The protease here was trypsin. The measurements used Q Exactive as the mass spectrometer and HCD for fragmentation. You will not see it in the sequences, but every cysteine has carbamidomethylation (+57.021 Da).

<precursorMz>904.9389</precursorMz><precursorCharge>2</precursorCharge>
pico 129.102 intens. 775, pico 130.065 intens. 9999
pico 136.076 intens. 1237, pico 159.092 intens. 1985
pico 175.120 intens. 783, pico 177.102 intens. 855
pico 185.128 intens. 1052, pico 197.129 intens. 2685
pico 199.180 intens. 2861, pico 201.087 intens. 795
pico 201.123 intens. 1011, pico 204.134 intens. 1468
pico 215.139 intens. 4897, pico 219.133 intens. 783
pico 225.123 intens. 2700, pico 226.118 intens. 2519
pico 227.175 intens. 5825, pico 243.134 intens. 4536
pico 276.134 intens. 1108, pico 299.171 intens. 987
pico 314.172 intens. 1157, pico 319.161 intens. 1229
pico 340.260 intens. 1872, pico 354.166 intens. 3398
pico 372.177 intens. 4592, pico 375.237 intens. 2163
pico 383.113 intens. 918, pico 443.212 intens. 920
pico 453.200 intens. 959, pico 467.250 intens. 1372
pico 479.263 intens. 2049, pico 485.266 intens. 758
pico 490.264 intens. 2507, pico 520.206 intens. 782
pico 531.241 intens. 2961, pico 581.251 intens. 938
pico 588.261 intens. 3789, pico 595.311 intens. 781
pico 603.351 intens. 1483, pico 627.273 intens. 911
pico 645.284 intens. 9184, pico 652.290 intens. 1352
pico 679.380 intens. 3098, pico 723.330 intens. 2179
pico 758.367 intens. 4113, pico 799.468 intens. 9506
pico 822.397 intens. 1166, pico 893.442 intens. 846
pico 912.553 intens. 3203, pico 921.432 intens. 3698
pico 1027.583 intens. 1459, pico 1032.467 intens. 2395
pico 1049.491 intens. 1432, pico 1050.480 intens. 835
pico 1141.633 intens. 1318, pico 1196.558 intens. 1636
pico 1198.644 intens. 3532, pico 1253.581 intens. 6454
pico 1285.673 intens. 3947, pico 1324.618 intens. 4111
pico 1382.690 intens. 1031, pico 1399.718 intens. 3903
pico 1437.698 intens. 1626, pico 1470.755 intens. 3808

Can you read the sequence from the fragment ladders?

Precursor m/z 904.9389, charge 2+, neutral mass 1807.863 Da.

y ladder from the C-terminus, baseline water + proton = 19.018:
y2 204.134: +185.116 = a mass that would fit G + K
y3 319.161: +115.027 = D
y5 531.241: +212.080 = a mass that would fit D + P
y6 588.261: +57.020 = G
y7 645.284: +57.023 = G
y8 758.367: +113.083 = L/I
y9 921.432: +163.065 = Y
y10 1049.491: +128.059 = Q
y11 1196.558: +147.067 = F
y12 1253.581: +57.023 = G
y13 1324.618: +71.037 = A
y14 1437.698: +113.080 = L/I
From the final y ion to the full peptide (MH+): 371.17 = residues not identified by this step

We read the b series from the N-terminus, starting from a proton (1.007):
b2 243.134: +242.127 = a mass that would fit E + L/I, or K + N
b3 372.177: +129.043 = E

So far the sequence reads <gap 242.127>ELAGFQYLGG<gap 212.080>D<gap 185.116>, with masses in place of the unread parts. L stands for leucine or isoleucine, which have the same mass.

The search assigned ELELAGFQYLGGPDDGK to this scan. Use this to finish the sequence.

- EL: calculated 242.127, observed 242.127
- PD: calculated 212.080, observed 212.080
- GK: calculated 185.116, observed 185.116
Peptide mass: 1807.863 Da (calculated).

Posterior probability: 0.99
Peak assignments:
645.284 y(7)
1253.581 y(12)
215.139 a(2)
372.177 b(3)
243.134 b(2)
758.367 y(8)
1324.618 y(13)
588.261 y(6)
921.432 y(9)
354.166 b(3)-H2O
531.241 y(5)
225.123 b(2)-H2O
1032.467 y(10)-NH3
1196.558 y(11)
1437.698 y(14)
204.134 y(2)
1049.491 y(10)
467.250 b(4)-H2O
136.076 imm Y
319.161 y(3)
314.172 internal ELA
276.134 internal FQ
185.128 internal LA
627.273 y(7)-H2O
595.311 b(6)-H2O
129.102 y(1)-H2O
Probable second peptide in the scan: LLIANSGNDLPVIDLSR (2+, m/z 905.51): y(1) 175.120, b(2) 227.175, b(3) 340.260, y(3) 375.237, y(4) 490.264, y(7) 799.468, y(8) 912.553, y(9) 1027.583, y(11) 1198.644, y(12) 1285.673, y(13) 1399.718, y(14) 1470.755